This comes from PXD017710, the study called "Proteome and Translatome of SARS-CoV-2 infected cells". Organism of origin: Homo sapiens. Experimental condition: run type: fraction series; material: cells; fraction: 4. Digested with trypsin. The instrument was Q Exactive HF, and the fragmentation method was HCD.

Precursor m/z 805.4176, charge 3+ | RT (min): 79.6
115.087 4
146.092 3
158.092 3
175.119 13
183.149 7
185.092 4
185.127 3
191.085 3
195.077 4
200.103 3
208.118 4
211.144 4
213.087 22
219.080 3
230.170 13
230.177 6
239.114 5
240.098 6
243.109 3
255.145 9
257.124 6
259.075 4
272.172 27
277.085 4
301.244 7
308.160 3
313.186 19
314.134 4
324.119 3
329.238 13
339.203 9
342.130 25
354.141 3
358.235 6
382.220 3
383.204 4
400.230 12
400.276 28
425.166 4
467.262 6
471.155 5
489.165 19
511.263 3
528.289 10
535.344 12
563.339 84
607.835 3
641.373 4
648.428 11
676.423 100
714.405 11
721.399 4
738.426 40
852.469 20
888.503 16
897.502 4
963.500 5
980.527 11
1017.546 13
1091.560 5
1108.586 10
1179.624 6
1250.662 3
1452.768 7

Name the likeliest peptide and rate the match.
(+229.16)-VAYIPDEM(+15.99)AAQQNPLQQPR (0.99)

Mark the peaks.
158.092 (y1-NH3); 175.119 (y1); 183.149 (int(IP-CO)); 185.092 (int(PD-CO)); 191.085 (int(M(+15.99)A-CO)); 200.103 (int(AQ)); 211.144 (int(IP)); 213.087 (int(PD)); 219.080 (int(M(+15.99)A)); 230.170 (intact tag); 243.109 (int(QN)); 255.145 (y2-NH3); 257.124 (int(QQ)); 259.075 (int(EM(+15.99)-H2O)); 272.172 (y2); 277.085 (int(EM(+15.99))); 301.244 (a1); 324.119 (int(PDE-H2O)); 329.238 (b1); 339.203 (int(PLQ)); 342.130 (int(PDE)); 382.220 (y3-H2O); 383.204 (y3-NH3); 400.230 (y3); 400.276 (b2); 467.262 (int(PLQQ)); 489.165 (int(PDEM(+15.99))); 511.263 (y4-NH3); 528.289 (y4); 535.344 (a3); 563.339 (b3); 641.373 (y5); 648.428 (a4); 676.423 (b4); 721.399 (y6-NH3); 738.426 (y6); 852.469 (y7); 888.503 (b6); 963.500 (y8-NH3); 980.527 (y8); 1017.546 (b7); 1091.560 (y9-NH3); 1108.586 (y9); 1179.624 (y10); 1250.662 (y11)

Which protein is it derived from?
Insulin-like growth factor 2 mRNA-binding protein 3 (IGF2BP3, O00425), residues 151 to 169.